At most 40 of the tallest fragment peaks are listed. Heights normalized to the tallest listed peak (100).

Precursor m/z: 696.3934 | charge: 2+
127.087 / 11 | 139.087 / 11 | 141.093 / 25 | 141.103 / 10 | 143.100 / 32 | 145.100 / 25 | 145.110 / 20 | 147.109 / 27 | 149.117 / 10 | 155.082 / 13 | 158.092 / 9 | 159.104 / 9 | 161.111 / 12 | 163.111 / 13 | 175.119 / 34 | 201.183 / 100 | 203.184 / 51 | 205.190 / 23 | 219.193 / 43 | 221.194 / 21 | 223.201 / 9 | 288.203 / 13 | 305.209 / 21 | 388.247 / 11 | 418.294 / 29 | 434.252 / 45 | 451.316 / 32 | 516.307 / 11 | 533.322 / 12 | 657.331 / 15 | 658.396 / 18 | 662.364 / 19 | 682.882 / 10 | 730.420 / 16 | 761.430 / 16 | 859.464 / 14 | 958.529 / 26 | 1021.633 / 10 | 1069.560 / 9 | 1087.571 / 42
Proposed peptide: [iTRAQ8plex]-Q[Deamidated]VEVLTNQR
How sure: 99%
PTMs: an iTRAQ 8-plex tag on the N-terminus and deamidation on Q1
Calculated monoisotopic mass: 1390.7723 Da
Error: -0.0 ppm
Intensity explained: 22%
Backbone bonds with an ion: 5 of 8
Source protein: Desmin (DES, P17661)
Measured neutral mass: 1390.772 Da
Stretches of unproven order: L5-Q8
Ions assigned:
- 175.119: y1
- 730.420: y6
- 859.464: y7
- 958.529: y8
- 434.252: b1
- 533.322: b2
- 662.364: b3
- 761.430: b4
- 158.092: y1-NH3

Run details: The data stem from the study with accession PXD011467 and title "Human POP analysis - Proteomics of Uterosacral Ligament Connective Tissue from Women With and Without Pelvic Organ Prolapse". This one is from Homo sapiens. Protease used: trypsin. Tandem mass spectra were obtained on Q Exactive.